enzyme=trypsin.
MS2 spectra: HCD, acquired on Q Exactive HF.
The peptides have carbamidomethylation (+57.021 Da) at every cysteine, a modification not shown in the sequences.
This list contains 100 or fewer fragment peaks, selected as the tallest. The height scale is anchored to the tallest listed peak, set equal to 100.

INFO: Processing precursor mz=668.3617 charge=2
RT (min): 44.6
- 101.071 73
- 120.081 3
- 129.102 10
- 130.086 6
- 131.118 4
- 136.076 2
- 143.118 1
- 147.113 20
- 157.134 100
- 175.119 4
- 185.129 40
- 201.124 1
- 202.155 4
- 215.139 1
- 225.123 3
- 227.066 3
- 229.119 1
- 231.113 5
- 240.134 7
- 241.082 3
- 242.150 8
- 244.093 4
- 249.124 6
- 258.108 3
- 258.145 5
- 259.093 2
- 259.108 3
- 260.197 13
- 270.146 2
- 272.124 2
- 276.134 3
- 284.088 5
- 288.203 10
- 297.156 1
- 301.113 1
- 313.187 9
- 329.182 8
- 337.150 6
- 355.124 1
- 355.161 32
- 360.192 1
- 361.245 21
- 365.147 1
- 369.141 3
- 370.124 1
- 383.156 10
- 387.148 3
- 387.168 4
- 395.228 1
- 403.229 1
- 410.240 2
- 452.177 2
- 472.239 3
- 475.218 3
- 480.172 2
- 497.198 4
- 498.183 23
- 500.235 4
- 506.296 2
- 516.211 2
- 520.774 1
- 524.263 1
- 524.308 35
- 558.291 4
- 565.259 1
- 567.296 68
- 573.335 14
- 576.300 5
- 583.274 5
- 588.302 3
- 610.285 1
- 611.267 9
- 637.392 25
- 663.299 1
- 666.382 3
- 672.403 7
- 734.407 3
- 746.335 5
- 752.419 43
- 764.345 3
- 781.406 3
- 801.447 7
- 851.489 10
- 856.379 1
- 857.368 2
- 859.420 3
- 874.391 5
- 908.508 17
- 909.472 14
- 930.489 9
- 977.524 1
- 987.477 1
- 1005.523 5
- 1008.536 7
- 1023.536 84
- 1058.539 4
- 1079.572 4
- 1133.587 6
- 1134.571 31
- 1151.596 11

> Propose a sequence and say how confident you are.
ALQN(deam)GVDIYTLK
How sure: confident
Also possible: none in contention

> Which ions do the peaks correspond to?
157.134 = a2+; 1023.536 = y9+; 101.071 = imm. Q; 567.296 = y10-H2O++; 752.419 = y6+; 185.129 = b2+; 524.308 = y4+; 1134.571 = y10-NH3+; 637.392 = y5+; 361.245 = y3+; 147.113 = y1+; 908.508 = y8+; 260.197 = y2+; 1151.596 = y10+; 851.489 = y7+; 129.102 = y1-H2O+; 313.187 = b3+; 242.150 = int(LQ); 1133.587 = y10-H2O+; 130.086 = y1-NH3+; 576.300 = y10++; 1005.523 = y9-H2O+; 244.093 = int(QN(deam)); 387.148 = int(N(deam)GVD); 734.407 = y6-H2O+; 506.296 = y4-H2O+; 136.076 = imm. Y; 272.124 = int(N(deam)GV); 301.113 = int(QN(deam)G); 201.124 = int(DI-CO); 215.139 = int(TL); 229.119 = int(DI)